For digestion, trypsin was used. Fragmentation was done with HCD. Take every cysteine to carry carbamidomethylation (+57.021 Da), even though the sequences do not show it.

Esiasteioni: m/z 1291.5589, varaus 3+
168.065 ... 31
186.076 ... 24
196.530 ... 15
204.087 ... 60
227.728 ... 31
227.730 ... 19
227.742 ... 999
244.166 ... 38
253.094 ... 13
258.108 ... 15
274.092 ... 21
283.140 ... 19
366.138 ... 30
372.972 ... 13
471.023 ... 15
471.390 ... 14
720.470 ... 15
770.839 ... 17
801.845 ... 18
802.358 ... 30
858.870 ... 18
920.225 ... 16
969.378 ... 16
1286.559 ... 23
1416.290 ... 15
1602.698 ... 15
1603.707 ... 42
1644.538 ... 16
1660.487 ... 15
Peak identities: 244.17 (y2 +PK) | 1602.70 (y13) | 801.85 (y13^2+) | 858.87 (y14^2+ +N) | 253.09 (b2 +HD)
Top candidate: HDFIGEFTSTFQEMQEGTANPGQEMQWDCINPK, 60%
Measured neutral mass: 3871.655 Da